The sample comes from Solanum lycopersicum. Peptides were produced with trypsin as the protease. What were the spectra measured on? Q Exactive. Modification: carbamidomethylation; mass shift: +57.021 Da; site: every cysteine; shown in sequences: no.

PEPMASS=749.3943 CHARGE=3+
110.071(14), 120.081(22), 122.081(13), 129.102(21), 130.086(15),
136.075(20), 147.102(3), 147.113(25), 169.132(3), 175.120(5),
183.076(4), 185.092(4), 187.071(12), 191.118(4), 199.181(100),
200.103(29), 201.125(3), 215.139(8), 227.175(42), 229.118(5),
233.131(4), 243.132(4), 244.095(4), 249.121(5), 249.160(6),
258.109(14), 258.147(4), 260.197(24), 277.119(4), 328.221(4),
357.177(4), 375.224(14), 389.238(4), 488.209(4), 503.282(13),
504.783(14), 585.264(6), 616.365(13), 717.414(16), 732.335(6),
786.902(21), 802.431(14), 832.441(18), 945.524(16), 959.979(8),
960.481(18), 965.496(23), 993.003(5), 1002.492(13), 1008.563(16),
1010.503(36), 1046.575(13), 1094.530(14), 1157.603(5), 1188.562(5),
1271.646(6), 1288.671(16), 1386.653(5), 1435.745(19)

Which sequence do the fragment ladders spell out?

The precursor sits at m/z 749.3943 with charge 3+, so the neutral mass is 2245.161 Da.

From the C-terminus, the y series, with water plus one proton (19.018) as its origin:
y1 147.113: +128.095 = K
y2 260.197: +113.084 = L/I
y3 375.224: +115.027 = D
y4 503.282: +128.058 = Q
y5 616.365: +113.083 = L/I
y6 717.414: +101.049 = T
y7 832.441: +115.027 = D
y8 945.524: +113.083 = L/I
y9 1046.575: +101.051 = T
y11 1288.671: +242.096 = a mass that would fit N + Q
y12 1435.745: +147.074 = F
The last y ion falls 810.42 short of MH+, which corresponds to an open gap

Here is the b series, read from the N-terminus and starting from a proton (1.007):
b2 227.175: +226.168 = maybe L/I + L/I
b3 328.221: +101.046 = T

Joining the ladders at b 328.221 and y 1435.745: 483.21 = an open gap

Reading, N- to C-terminus: [226.168 Da]T[483.21 Da]F[242.096 Da]TLDTLQDLK (unresolved stretches are given as masses). Any L could be I.

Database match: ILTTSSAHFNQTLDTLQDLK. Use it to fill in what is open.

Gap 226.168 -> IL (226.168)
Gap 483.21 -> TSSAH (483.208)
Gap 242.096 -> NQ (242.102)
Whole peptide: calculated 2245.159 Da, measured 2245.161.

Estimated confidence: 99%
Peak identities: y1 at 147.113 | y2 at 260.197 | y3 at 375.224 | y4 at 503.282 | y5 at 616.365 | y6 at 717.414 | y7 at 832.441 | y8 at 945.524 | y9 at 1046.575 | y11 at 1288.671 | y12 at 1435.745 | y13(2+) at 786.902 | y17(2+) at 959.979 | y18(2+) at 1010.503 | b2 at 227.175 | b3 at 328.221 | y1-H2O at 129.102 | y1-NH3 at 130.086 | y10-NH3 at 1157.603 | y11-NH3 at 1271.646 | a2 at 199.181 | int. LD-CO at 201.125 | int. LT at 215.139 | int. LD at 229.118 | int. QD at 244.095 | int. LQD at 357.177 | Imm-H at 110.071 | Imm-F at 120.081
Probably co-isolated: ADAFEYADQVLEK (2+, m/z 749.85): b2 at 187.071 | b3 at 258.109 | y3 at 389.238 | y7 at 802.431 | y8 at 965.496 | y9 at 1094.530